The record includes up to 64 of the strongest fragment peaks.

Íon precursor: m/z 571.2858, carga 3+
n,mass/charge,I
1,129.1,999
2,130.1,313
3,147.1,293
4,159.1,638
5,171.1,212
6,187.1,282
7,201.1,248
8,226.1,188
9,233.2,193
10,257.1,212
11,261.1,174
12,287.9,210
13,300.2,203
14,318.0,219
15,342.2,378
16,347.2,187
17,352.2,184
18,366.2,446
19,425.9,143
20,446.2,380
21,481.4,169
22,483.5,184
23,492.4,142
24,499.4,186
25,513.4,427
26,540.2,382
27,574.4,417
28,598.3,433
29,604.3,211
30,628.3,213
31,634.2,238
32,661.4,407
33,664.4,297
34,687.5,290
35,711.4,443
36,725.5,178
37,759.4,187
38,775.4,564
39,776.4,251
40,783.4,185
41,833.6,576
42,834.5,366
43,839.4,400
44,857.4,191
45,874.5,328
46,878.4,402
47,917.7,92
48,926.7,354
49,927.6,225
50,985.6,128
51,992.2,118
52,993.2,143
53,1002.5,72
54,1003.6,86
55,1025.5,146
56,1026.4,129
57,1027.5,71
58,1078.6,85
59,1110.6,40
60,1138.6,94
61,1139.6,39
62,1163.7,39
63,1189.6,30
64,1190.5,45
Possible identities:
#1 TGDKECPFFIKGNQK (confident)
Elemental formula: C76H118N20O23S; Precursor error: -2.6 ppm; Explained intensity: 35%; Backbone bonds with an ion: 8 of 14; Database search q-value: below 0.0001; Protein: Retinitis pigmentosa 9 protein homolog (rp9, P97762); Species: Mus musculus
Peak assignments: 129.1: y1-H2O | 147.1: y1 | 159.1: b2 | 287.9: y5²⁺ | 366.2: b7²⁺ | 446.2: y4 | 513.4: b9²⁺ | 540.2: y9²⁺ | 574.4: y5 | 634.2: b6 | 687.5: y6 | 783.4: b14²⁺ | 878.4: b8 | 1025.5: b9 | 1078.6: y9 | 1138.6: b10 | 1139.6: b10+i

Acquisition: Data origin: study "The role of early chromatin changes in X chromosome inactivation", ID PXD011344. Organism(s): Mus musculus. Nuclear extracts, anti-FLAG M2 magnetic bead IP, on-bead trypsin/LysC digestion, C18 StageTip desalting; nano-LC on 50 cm C18 column, 100 min gradient, Orbitrap Fusion with HCD fragmentation and ion trap MS2; label-free quantification. Recorded for this sample: strain: TX1072 female embryonic stem cell line or derived clone; material: embryonic stem cell nuclear extract; extract: anti-FLAG immunoprecipitation, on-bead digest. Digested with trypsin. Instrument: Orbitrap Fusion; fragmentation: HCD. MS2 resolution: low (0.5 m/z tolerance).